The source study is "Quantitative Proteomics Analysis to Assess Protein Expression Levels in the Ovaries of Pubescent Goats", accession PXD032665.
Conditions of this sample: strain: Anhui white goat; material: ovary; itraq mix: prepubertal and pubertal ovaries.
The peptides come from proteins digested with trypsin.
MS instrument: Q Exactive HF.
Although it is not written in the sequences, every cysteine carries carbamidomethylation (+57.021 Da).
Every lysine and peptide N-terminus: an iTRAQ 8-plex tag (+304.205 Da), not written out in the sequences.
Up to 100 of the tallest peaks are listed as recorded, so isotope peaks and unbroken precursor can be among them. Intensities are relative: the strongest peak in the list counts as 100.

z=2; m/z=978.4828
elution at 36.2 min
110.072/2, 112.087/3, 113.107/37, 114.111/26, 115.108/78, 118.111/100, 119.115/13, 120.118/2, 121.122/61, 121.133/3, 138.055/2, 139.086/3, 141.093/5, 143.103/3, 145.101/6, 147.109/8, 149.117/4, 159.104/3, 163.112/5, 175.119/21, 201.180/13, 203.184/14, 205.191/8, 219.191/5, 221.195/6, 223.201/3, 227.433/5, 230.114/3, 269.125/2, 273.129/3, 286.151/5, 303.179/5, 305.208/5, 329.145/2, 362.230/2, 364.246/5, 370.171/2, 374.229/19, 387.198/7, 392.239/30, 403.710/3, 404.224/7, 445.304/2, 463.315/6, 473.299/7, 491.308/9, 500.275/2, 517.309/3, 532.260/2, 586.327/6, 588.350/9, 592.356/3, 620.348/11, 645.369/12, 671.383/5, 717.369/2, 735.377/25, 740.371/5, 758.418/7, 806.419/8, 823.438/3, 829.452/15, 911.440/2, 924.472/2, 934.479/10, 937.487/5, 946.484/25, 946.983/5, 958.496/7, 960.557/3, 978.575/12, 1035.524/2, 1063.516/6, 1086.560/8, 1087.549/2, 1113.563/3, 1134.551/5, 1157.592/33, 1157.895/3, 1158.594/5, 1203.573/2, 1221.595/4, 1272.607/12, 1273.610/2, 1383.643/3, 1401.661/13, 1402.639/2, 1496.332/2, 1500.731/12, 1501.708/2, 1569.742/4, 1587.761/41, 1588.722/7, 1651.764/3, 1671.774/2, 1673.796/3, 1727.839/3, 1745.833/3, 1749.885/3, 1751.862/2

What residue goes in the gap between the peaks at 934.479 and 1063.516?
The gap comes to 129.037. The residue that fits is glutamate (E), residue mass 129.043.

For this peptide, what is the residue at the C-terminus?
Arginine (R).

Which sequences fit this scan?
SVEDAQEASM[Oxidation]ALTQR, 99%

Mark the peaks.
* 175.119 = y(1) +R
* 303.179 = y(2) +Q
* 404.224 = y(3) +T
* 517.309 = y(4) +L
* 588.350 = y(5) +A
* 392.239 = b(1) +S
* 491.308 = b(2) +V
* 620.348 = b(3) +E
* 735.377 = b(4) +D
* 806.419 = b(5) +A
* 934.479 = b(6) +Q
* 1063.516 = b(7) +E
* 1134.551 = b(8) +A
* 1221.595 = b(9) +S
* 286.151 = y(2)-NH3
* 387.198 = y(3)-NH3
* 500.275 = y(4)-NH3
* 671.383 = y(6)-CH4SO
* 758.418 = y(7)-CH4SO
* 829.452 = y(8)-CH4SO
* 958.496 = y(9)-CH4SO
* 1157.592 = y(11)-CH4SO
* 1272.607 = y(12)-CH4SO
* 1401.661 = y(13)-CH4SO
* 1500.731 = y(14)-CH4SO
* 473.299 = b(2)-H2O
* 717.369 = b(4)-H2O
* 1203.573 = b(9)-H2O
* 364.246 = a(1)
* 463.315 = a(2)
* 592.356 = a(3)
* 1035.524 = a(7)
* 946.484 = precursor-CH4SO++
* 329.145 = int. AQE
* 112.087 = immonium R-NH3
* 113.107 = reporter ion
* 114.111 = reporter ion
* 115.108 = reporter ion
* 118.111 = reporter ion
* 119.115 = reporter ion
* 120.118 = reporter ion
* 121.122 = reporter ion
* 946.983 = precursor-CH4SO++ isotope
* 1158.594 = y(11)-CH4SO isotope
* 1273.610 = y(12)-CH4SO isotope

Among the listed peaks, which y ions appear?
y1, y2, y3, y4 and y5.

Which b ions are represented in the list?
b1, b2, b3, b4, b5, b6, b7, b8 and b9.